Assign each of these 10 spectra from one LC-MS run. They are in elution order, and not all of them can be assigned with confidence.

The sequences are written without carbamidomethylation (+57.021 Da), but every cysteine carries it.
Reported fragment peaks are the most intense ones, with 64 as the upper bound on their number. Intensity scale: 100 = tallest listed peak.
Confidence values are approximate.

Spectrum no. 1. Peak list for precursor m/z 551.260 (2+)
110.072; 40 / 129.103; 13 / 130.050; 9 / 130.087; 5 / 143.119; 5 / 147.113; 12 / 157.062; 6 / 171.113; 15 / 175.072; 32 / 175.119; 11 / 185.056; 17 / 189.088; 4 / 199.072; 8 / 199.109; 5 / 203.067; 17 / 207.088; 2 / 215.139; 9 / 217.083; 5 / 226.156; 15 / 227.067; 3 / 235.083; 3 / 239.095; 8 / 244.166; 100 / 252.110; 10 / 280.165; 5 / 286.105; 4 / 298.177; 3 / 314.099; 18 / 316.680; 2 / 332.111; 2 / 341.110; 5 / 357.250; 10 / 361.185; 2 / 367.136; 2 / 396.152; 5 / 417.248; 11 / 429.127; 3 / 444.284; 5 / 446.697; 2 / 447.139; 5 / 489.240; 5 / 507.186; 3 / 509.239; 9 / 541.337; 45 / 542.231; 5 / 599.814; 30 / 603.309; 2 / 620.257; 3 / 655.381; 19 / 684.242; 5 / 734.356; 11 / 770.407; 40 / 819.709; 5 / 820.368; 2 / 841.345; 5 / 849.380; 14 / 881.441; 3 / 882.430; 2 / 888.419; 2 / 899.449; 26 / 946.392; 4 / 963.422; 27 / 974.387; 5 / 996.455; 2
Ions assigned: 129.103 y1-H2O; 130.087 y1-NH3; 147.113 y1; 175.072 a2; 185.056 b2-H2O; 189.088 internal-SE-CO; 199.072 internal-SE-H2O; 203.067 b2; 217.083 internal-SE; 226.156 y2-H2O; 244.166 y2; 280.165 internal-PSL-H2O; 298.177 internal-PSL; 314.099 b3-H2O; 332.111 b3; 357.250 y3; 429.127 b4-H2O; 444.284 y4; 447.139 b4; 541.337 y5; 655.381 y6; 770.407 y7; 881.441 y8-H2O; 882.430 y8-NH3; 899.449 y8
ID: DSEDNPSLPK
Estimated probability: 99%
Theoretical neutral mass: 1100.4986 Da
Taxon: Homo sapiens

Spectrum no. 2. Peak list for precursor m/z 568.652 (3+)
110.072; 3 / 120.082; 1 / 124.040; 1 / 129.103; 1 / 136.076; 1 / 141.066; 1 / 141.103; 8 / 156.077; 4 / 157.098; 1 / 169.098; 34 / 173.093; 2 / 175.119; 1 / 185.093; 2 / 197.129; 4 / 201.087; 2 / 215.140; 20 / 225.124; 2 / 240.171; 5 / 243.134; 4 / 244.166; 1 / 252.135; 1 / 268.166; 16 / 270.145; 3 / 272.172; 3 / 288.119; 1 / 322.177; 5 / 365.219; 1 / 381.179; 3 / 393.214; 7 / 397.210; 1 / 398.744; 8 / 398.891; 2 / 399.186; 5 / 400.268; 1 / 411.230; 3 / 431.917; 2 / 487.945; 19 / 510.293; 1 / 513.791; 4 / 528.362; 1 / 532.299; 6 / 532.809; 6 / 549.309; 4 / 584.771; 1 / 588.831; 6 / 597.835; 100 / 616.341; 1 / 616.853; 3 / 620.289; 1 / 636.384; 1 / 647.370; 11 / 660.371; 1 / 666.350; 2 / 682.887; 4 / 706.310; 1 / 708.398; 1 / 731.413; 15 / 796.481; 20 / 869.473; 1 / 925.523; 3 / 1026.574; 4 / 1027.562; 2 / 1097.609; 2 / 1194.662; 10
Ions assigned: 141.103 internal-PA-CO; 169.098 internal-PA; 173.093 internal-AT; 175.119 y1; 197.129 internal-VP; 215.140 a2; 225.124 b2-H2O; 243.134 b2; 252.135 internal-PAT-H2O; 268.166 internal-PAV; 270.145 internal-PAT; 272.172 y2; 322.177 b3-H2O; 365.219 internal-PAVP; 393.214 b4-H2O; 398.744 y7 2+; 399.186 internal-PATE; 400.268 y3; 487.945 y14 3+; 510.293 b5; 513.791 y9 2+; 528.362 y4; 549.309 y10 2+; 588.831 y11-H2O 2+; 597.835 y11 2+; 647.370 y12 2+; 660.371 b7-H2O; 682.887 y13 2+; 731.413 y14 2+; 796.481 y7; 925.523 y8; 1026.574 y9; 1097.609 y10; 1194.662 y11
ID: ELPAVPATEPGNKKPR
Estimated probability: 99%
Theoretical neutral mass: 1702.9366 Da
Taxon: Homo sapiens

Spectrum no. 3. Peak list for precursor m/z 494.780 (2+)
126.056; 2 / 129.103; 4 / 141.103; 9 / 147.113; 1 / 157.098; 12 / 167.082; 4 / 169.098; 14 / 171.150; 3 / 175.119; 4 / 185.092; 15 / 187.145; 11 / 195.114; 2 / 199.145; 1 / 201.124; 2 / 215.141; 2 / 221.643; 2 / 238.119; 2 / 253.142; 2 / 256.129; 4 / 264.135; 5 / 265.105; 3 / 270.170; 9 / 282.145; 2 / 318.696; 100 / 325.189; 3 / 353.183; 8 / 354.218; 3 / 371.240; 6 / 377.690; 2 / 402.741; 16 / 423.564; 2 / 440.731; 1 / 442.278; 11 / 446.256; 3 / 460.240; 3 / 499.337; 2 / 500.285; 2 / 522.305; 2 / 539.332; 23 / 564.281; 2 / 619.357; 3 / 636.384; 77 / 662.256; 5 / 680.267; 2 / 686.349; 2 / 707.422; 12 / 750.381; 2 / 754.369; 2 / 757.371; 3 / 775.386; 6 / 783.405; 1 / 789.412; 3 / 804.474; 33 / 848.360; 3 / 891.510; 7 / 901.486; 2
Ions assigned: 141.103 internal-PA-CO; 157.098 a2; 167.082 b2-H2O; 169.098 internal-PA; 175.119 y1; 185.092 b2; 195.114 internal-PP; 238.119 internal-SPA-H2O; 256.129 internal-SPA; 264.135 b3-H2O; 270.170 y5 2+; 282.145 b3; 318.696 y6 2+; 325.189 a4; 353.183 b4; 354.218 y7 2+; 402.741 y8 2+; 442.278 y4; 446.256 y9 2+; 522.305 y5-NH3; 539.332 y5; 619.357 y6-NH3; 636.384 y6; 707.422 y7; 804.474 y8; 891.510 y9
ID: PSPAPPPGLR
Estimated probability: 90%
Theoretical neutral mass: 987.5502 Da
Taxon: Homo sapiens

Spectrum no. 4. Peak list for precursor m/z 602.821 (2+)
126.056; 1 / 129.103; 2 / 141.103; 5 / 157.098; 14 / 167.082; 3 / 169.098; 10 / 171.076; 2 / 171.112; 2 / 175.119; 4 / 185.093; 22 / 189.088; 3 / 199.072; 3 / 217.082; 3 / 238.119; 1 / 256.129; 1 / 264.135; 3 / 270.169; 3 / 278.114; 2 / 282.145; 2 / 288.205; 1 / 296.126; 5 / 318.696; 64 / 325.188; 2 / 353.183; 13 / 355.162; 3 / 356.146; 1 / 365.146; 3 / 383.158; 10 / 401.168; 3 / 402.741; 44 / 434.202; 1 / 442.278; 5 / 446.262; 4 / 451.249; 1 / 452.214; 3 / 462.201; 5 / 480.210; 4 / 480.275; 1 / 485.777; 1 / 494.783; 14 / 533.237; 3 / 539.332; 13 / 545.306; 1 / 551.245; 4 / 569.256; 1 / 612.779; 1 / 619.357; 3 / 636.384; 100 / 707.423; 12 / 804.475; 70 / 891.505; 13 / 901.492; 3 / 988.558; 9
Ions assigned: 141.103 internal-PA-CO; 157.098 internal-SP-CO; 167.082 internal-SP-H2O; 169.098 internal-PA; 171.112 internal-GL; 175.119 y1; 185.093 internal-SP; 189.088 a2; 199.072 b2-H2O; 217.082 b2; 238.119 internal-SPA-H2O; 256.129 internal-SPA; 264.135 internal-PSP-H2O; 282.145 internal-PSP; 288.205 y2; 296.126 b3-H2O; 318.696 y6 2+; 353.183 internal-PSPA; 383.158 b4-H2O; 401.168 b4; 402.741 y8 2+; 442.278 y4; 446.262 y9 2+; 480.210 b5-H2O; 485.777 y10-H2O 2+; 494.783 y10 2+; 539.332 y5; 551.245 b6-H2O; 569.256 b6; 619.357 y6-NH3; 636.384 y6; 707.423 y7; 804.475 y8; 891.505 y9; 988.558 y10
ID: ESPSPAPPPGLR
Estimated probability: 99%
Theoretical neutral mass: 1203.6248 Da
Taxon: Homo sapiens

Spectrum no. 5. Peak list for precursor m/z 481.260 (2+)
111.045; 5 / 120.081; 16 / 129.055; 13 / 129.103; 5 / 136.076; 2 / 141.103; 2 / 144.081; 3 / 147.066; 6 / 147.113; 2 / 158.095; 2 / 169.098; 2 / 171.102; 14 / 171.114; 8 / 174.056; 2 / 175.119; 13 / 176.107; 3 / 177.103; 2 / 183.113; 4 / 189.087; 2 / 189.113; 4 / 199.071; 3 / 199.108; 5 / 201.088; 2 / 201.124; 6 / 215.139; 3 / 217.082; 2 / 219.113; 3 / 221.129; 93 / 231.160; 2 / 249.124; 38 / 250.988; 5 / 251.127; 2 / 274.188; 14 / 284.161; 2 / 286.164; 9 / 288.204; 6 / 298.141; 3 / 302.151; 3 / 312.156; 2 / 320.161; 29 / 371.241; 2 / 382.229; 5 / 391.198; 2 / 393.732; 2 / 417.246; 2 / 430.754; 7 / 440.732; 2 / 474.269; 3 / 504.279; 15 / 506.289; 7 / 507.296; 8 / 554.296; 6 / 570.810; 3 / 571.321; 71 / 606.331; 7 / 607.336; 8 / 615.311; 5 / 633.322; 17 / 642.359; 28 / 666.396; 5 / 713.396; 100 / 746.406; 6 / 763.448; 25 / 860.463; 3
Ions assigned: 120.081 imm(F); 141.103 internal-AP-CO; 158.095 y1-NH3; 169.098 internal-AP; 175.119 y1; 201.088 internal-AE; 219.113 internal-FA; 221.129 a2; 249.124 b2; 274.188 y2; 286.164 y5 2+; 298.141 internal-PAE; 302.151 b3-H2O; 320.161 b3; 391.198 b4; 474.269 y4; 554.296 y5-NH3; 571.321 y5; 642.359 y6; 713.396 y7; 860.463 y8
ID: TFAAPAEVR
Estimated probability: 99%
Theoretical neutral mass: 960.5029 Da
Taxon: Homo sapiens

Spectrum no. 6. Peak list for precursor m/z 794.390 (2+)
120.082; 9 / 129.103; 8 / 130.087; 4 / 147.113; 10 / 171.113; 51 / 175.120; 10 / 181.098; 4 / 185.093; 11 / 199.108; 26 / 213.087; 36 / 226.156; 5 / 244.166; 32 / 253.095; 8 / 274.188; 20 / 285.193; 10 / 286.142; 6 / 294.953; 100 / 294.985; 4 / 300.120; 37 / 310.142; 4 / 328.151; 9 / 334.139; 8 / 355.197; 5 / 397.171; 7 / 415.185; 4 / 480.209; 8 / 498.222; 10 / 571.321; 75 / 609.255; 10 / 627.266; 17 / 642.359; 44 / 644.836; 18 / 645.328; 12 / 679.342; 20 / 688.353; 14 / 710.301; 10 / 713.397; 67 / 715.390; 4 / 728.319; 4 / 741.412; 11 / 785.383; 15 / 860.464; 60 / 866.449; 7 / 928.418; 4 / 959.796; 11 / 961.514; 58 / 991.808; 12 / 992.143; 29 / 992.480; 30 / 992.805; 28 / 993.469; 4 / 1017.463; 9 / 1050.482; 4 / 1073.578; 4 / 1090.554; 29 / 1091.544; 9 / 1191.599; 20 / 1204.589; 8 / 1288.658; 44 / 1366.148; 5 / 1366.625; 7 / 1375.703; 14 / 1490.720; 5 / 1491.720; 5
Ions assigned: 120.082 imm(F); 171.113 internal-PT-CO; 175.120 y1; 181.098 internal-PT-H2O; 185.093 a2; 199.108 internal-PT; 213.087 b2; 274.188 y2; 286.142 internal-SPT; 300.120 b3; 310.142 internal-PTE-H2O; 328.151 internal-PTE; 397.171 b4; 415.185 internal-SPTE; 480.209 b5-H2O; 498.222 b5; 571.321 y5; 609.255 b6-H2O; 627.266 b6; 642.359 y6; 644.836 y12 2+; 679.342 y13-H2O 2+; 688.353 y13 2+; 710.301 b7-H2O; 713.397 y7; 728.319 b7; 785.383 p-H2O 2+; 860.464 y8; 928.418 b9-H2O; 961.514 y9; 1017.463 b10; 1090.554 y10; 1191.599 y11; 1288.658 y12; 1375.703 y13; 1490.720 y14; 1491.720 y14 M+1
ID: PDSPTETFAAPAEVR
Estimated probability: 99%
Theoretical neutral mass: 1586.7577 Da
Taxon: Homo sapiens

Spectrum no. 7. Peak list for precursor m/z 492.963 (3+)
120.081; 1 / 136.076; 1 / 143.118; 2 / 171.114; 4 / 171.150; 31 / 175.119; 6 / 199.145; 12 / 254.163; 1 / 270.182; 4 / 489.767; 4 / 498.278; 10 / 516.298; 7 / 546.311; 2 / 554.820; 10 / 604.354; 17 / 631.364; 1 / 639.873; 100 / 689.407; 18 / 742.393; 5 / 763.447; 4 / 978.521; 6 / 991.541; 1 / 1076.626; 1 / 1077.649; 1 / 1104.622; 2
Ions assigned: 143.118 internal-VA-CO; 171.114 internal-VA; 171.150 a2; 175.119 y1; 199.145 b2; 254.163 internal-PR; 270.182 b3; 489.767 y8-NH3 2+; 498.278 y8 2+; 516.298 y4; 546.311 y9-NH3 2+; 554.820 y9 2+; 604.354 y10 2+; 631.364 y11-NH3 2+; 639.873 y11 2+; 689.407 y12 2+; 742.393 y6; 978.521 y8-NH3
ID: VVAVIPRPEPMLR
Estimated probability: 99%
Theoretical neutral mass: 1475.8646 Da
Taxon: Homo sapiens

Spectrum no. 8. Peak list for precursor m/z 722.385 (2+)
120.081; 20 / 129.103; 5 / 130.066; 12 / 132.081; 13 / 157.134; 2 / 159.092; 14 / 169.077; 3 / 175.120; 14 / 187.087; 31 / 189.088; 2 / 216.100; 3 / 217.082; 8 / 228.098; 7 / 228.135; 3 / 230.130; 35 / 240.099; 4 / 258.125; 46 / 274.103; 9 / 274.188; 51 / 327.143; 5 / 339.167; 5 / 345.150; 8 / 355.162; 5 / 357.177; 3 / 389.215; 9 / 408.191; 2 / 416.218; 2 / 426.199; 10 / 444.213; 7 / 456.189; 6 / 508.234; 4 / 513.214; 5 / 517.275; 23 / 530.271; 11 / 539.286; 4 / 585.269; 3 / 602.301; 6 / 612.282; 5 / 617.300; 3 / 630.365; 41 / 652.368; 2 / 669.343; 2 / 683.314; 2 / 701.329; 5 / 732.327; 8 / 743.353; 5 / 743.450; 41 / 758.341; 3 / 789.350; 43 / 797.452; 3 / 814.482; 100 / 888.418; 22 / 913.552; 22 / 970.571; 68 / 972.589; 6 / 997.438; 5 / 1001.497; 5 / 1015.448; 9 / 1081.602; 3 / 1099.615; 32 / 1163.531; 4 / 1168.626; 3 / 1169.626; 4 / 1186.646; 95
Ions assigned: 159.092 imm(W); 175.120 y1; 189.088 internal-SE-CO; 217.082 internal-SE; 228.135 internal-GVA; 230.130 a2; 258.125 b2; 274.103 internal-SEG; 274.188 y2; 327.143 b3-H2O; 357.177 internal-LQD; 389.215 y3; 456.189 b4-H2O; 513.214 b5-H2O; 517.275 y4; 612.282 b6-H2O; 630.365 y5; 683.314 b7-H2O; 701.329 b7; 743.450 y6; 797.452 y7-NH3; 814.482 y7; 913.552 y8; 970.571 y9; 1081.602 y10-H2O; 1099.615 y10; 1169.626 y11-NH3; 1186.646 y11
ID: AWSEGVALLQDVR
Estimated probability: 99%
Theoretical neutral mass: 1442.7518 Da
Taxon: Homo sapiens

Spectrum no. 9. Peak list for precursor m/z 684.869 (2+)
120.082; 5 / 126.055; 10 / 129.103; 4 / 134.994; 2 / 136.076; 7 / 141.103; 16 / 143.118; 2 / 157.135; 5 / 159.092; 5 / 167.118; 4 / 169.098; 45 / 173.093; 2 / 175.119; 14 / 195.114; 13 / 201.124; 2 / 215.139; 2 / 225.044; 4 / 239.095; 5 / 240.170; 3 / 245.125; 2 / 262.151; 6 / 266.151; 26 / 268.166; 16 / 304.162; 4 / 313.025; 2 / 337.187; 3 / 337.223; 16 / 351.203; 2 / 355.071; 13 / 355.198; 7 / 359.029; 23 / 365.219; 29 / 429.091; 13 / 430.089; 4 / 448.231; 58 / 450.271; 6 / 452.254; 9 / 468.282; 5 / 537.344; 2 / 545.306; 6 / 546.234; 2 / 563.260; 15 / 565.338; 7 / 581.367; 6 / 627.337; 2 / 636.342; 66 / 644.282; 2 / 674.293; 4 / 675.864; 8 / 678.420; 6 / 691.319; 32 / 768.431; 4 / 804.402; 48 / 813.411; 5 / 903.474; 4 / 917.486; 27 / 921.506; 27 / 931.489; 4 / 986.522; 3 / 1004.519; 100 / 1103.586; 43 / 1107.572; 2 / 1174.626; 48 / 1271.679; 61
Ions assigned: 141.103 internal-PA-CO; 159.092 imm(W); 167.118 a2; 169.098 internal-PA; 175.119 y1; 195.114 b2; 201.124 internal-SL; 245.125 y2-NH3; 262.151 y2; 266.151 b3; 268.166 internal-PAV; 337.223 a4; 355.198 internal-PAVS; 365.219 b4; 448.231 y3; 452.254 b5; 468.282 internal-PAVSL; 537.344 a6; 546.234 y4-NH3; 563.260 y4; 565.338 b6; 581.367 internal-PAVSLL; 627.337 y11-H2O 2+; 636.342 y11 2+; 674.293 y5-NH3; 675.864 p-H2O 2+; 678.420 b7; 691.319 y5; 804.402 y6; 917.486 y7; 921.506 b9; 1004.519 y8; 1103.586 y9; 1174.626 y10; 1271.679 y11
ID: PPAVSLLQDWSR
Estimated probability: 99%
Theoretical neutral mass: 1367.7197 Da
Taxon: Homo sapiens

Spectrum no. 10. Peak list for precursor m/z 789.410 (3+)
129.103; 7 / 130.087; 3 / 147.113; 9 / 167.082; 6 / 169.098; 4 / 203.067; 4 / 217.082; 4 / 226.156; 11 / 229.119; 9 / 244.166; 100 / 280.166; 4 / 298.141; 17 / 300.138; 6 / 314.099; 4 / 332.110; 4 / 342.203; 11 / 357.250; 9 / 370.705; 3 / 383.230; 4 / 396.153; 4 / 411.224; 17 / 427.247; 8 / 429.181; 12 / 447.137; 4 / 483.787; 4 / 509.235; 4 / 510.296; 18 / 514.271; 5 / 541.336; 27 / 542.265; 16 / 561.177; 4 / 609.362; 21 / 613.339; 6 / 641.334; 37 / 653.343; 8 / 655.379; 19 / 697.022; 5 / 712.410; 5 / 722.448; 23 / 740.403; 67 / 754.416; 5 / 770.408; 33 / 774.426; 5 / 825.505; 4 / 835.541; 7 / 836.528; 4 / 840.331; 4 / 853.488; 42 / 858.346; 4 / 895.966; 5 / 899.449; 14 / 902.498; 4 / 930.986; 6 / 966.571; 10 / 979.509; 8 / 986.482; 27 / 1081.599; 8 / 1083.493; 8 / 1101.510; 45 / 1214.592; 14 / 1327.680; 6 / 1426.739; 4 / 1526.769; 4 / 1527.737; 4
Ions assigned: 129.103 y1-H2O; 130.087 y1-NH3; 147.113 y1; 169.098 internal-PA; 203.067 internal-DS; 217.082 internal-SE; 226.156 y2-H2O; 229.119 internal-LD; 244.166 y2; 298.141 internal-PAE; 300.138 internal-MPA; 314.099 internal-DSE-H2O; 332.110 internal-DSE; 342.203 internal-EIV; 357.250 y3; 411.224 internal-PAEI; 429.181 internal-MPAE; 447.137 internal-DSED; 510.296 internal-PAEIV; 541.336 y5; 609.362 internal-PAEIVV; 655.379 y6; 770.408 y7; 899.449 y8; 986.482 y9; 1083.493 y10-H2O; 1101.510 y10; 1214.592 y11; 1327.680 y12; 1426.739 y13
ID: AARMPAEIVVLLDSEDNPSLPK with an M+1 precursor
Estimated probability: 75%
Next best: AAR[+0.9840]MPAEIVVLLDSEDNPSLPK 15%
Taxon: Homo sapiens

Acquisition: Material from Homo sapiens was analysed. The fragments were produced by HCD.